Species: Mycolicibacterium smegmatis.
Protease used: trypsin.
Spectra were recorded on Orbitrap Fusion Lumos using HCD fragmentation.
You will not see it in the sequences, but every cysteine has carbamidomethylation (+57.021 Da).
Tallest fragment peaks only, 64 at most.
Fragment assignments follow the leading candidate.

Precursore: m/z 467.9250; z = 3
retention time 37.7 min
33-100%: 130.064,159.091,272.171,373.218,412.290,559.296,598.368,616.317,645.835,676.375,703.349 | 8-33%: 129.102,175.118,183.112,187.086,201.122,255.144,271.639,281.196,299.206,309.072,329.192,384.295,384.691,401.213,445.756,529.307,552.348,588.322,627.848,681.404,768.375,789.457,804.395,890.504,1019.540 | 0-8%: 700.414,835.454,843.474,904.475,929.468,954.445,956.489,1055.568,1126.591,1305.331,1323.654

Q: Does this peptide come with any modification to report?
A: No, none to report.

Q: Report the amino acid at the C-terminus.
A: R, that is, arginine.

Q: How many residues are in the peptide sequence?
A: Its length is 12 residues.

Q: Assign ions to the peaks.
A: 175.118 (y1+ +R), 272.171 (y2+ +P), 373.218 (y3+ +T), 559.296 (y4+ +W), 616.317 (y5+ +G), 703.349 (y6+ +S), 804.395 (y7+ +T), 299.206 (b3+ +KAV), 412.290 (b4+ +L), 598.368 (b5+ +W), 843.474 (b8+ +TSG), 255.144 (y2-NH3+), 271.639 (y4-NH3++), 183.112 (b2-NH3+), 281.196 (b3-H2O+), 681.404 (b6-H2O+), 384.295 (a4+), 159.091 (immonium W)

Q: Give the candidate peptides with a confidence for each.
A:
#1 KAVLWTSGWTPR, probability 99%
Probable co-eluting peptide: IDGVETIFKEPR/3 at m/z 468.59, with 401.213 (y3+), 529.307 (y4+), 676.375 (y5+), 789.457 (y6+), 890.504 (y7+)